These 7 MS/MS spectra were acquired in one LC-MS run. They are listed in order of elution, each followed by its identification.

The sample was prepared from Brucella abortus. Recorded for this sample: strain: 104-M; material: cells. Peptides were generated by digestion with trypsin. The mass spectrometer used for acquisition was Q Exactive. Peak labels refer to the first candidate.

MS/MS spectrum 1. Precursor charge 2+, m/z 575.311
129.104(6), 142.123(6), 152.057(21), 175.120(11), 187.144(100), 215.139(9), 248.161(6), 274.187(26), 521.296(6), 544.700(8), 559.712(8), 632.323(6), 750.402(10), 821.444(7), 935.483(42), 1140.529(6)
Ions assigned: y1-H2O 129.104; a2 187.144; b2 215.139; y5 521.296; y6-NH3 632.323; y7 750.402; y8 821.444; y9 935.483
Potential peptides:
1. TINATQSTVSK (confidence 0.90)
Formula: C47H84N14O19 | Matched intensity: 67% | Bond coverage: 4 of 10 | Protein's organism: Brucella abortus | Stretches of unproven order: T1-I2, T5-Q6, S7-K11

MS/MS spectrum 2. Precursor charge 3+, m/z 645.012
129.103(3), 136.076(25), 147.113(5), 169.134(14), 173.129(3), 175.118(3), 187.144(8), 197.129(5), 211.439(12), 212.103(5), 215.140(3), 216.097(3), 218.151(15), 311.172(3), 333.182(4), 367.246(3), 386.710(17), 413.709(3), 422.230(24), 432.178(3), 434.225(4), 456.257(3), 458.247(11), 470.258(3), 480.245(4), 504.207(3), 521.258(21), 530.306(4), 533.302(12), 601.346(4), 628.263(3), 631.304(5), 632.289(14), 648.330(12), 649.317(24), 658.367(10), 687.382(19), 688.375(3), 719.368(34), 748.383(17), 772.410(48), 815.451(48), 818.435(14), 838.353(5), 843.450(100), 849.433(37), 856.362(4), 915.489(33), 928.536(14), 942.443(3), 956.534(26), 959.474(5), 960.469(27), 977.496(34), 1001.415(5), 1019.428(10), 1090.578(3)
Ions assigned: y1-H2O 129.103; Imm-Y 136.076; y1 147.113; b3-H2O++ 175.118; int. QS 216.097; y2 218.151; y3 333.182; b3 367.246; b7++ 386.710; b8++ 422.230; y4 434.225; b9-NH3++ 470.258; y9-H2O++ 480.245; y5 521.258; b4 530.306; b5 601.346; y6-H2O 631.304; y6-NH3 632.289; y6 649.317; b6 658.367; y7 748.383; b7 772.410; a8 815.451; b8 843.450; y8 849.433; a9 928.536; b9 956.534; y9-H2O 959.474; y9-NH3 960.469; y9 977.496; y10 1090.578
Potential peptides:
1. RPIYAGNAIQTVQSTDAK (confidence 0.99)
Formula: C83H137N25O28 | Matched intensity: 70% | Bond coverage: 15 of 17 | Protein's organism: Brucella abortus | Stretches of unproven order: R1-I3
Probably co-isolated: MPHSASTGSYPVADSLSAR (3+, m/z 645.31): y5 533.302; y6 648.330; y7 719.368; y8 818.435; b9 856.362; y9 915.489; b10 1019.428

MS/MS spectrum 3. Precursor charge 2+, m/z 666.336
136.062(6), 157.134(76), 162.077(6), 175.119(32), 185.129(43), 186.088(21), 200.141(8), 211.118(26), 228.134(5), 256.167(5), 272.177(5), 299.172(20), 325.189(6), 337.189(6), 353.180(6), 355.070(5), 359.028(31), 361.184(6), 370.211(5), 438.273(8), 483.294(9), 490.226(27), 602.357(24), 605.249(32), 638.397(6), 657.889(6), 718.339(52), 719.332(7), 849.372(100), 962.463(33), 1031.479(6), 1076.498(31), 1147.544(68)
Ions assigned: a2 157.134; y1 175.119; b2 185.129; int. AN 186.088; int. NL-CO 200.141; int. NL 228.134; b3 256.167; int. IAN 299.172; b4-NH3 353.180; y3 361.184; b4 370.211; b5 483.294; y4 490.226; y5 605.249; y6 718.339; y7 849.372; y8 962.463; y9 1076.498; y10 1147.544
Potential peptides:
1. AIANLMLDEADR (confidence 0.99)
Formula: C55H94N16O20S | Matched intensity: 80% | Bond coverage: 9 of 11 | Protein's organism: Brucella abortus | Stretches of unproven order: A1-I2, A10-D11

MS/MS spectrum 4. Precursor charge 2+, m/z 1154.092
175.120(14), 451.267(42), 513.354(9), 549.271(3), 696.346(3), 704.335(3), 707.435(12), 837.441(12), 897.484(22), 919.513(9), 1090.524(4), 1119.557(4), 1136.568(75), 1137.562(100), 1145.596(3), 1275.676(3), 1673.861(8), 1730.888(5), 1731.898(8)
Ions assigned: y1 175.120; y4 513.354; y6 707.435; y15++ 837.441; y8 919.513; parent-NH3++ 1145.596; y11 1275.676; y15 1673.861; y16 1730.888; y16 isotope 1731.898
Potential peptides:
1. GPQFFGPPGFDQLPDGHPLKR (confidence 0.90)
Formula: C108H155N29O28 | Matched intensity: 24% | Bond coverage: 7 of 20 | Protein's organism: Brucella abortus | Stretches of unproven order: G1-F5, P7-F10, D11-L13, P14-D15, G16-H17, P18-K20

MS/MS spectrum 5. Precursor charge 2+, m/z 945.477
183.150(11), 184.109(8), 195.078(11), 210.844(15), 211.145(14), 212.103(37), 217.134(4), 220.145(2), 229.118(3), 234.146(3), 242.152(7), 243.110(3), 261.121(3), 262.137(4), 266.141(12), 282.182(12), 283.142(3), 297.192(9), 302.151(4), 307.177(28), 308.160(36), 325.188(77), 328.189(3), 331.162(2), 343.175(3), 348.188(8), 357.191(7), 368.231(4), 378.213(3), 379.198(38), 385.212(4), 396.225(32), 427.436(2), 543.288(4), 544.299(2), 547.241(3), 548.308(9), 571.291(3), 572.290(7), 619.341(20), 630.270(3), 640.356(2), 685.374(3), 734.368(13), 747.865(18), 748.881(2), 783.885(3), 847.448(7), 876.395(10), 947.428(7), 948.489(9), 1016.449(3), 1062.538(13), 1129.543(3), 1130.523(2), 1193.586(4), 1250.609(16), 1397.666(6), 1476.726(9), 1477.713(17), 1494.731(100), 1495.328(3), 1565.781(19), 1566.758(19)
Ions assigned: int. PL-CO 183.150; a2 184.109; b2-NH3 195.078; int. PL 211.145; b2 212.103; int. LD 229.118; y2 234.146; int. PLA 282.182; a3 297.192; int. PFG 302.151; b3-H2O 307.177; b3-NH3 308.160; b3 325.188; y3-NH3 331.162; y3 348.188; a4 368.231; b4-H2O 378.213; b4-NH3 379.198; b4 396.225; y5 548.308; y6 619.341; b6 640.356; y7 734.368; y14++ 747.865; y8 847.448; y9 948.489; y10 1062.538; y11 1193.586; y12 1250.609; y13 1397.666; y14-H2O 1476.726; y14-NH3 1477.713; y14 1494.731; y15 1565.781
Potential peptides:
1. NPLAPFGMNTLDASLNSK (confidence 0.99)
Formula: C82H132N22O27S | Matched intensity: 80% | Bond coverage: 14 of 17 | Protein's organism: Brucella abortus | Stretches of unproven order: N1-P2, S14-L15, S17-K18

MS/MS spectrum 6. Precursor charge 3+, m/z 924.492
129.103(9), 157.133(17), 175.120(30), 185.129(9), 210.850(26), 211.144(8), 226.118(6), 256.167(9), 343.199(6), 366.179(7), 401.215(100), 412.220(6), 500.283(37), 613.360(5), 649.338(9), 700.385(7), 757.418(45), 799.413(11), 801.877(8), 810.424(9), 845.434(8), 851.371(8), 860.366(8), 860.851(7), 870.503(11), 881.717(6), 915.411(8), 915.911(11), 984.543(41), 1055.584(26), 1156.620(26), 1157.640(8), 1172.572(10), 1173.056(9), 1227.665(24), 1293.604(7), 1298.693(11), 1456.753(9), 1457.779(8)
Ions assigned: a2 129.103; y1 175.120; b3 256.167; b4 343.199; y3 401.215; b5-H2O 412.220; y4 500.283; y5 613.360; y6 700.385; y7 757.418; b9 845.434; y8 870.503; y9 984.543; y10 1055.584; y11 1156.620; y12 1227.665; y13 1298.693; y15 1456.753
Potential peptides:
1. GVVSSTSNIQAATVASAATANLGSIVPER (confidence 0.99)
Formula: C116H199N35O43 | Matched intensity: 67% | Bond coverage: 16 of 28 | Protein's organism: Brucella abortus | Stretches of unproven order: G1-V3, S5-I9, Q10-V14, A15-S16, P27-E28

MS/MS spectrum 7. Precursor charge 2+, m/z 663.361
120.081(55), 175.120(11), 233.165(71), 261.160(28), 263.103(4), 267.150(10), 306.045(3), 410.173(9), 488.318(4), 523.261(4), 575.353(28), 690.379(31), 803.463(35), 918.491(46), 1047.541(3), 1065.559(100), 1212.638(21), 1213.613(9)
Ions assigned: Imm-F 120.081; y1 175.120; a2 233.165; b2 261.160; int. FD 263.103; int. FFD 410.173; y4 488.318; b4 523.261; y5 575.353; y6 690.379; y7 803.463; y8 918.491; y9-H2O 1047.541; y9 1065.559; y10 1212.638
Potential peptides:
1. IFFDLDSSLIR (confidence 0.99)
Formula: C62H96N14O18 | Matched intensity: 95% | Bond coverage: 8 of 10 | Protein's organism: Brucella abortus | Stretches of unproven order: S8-I10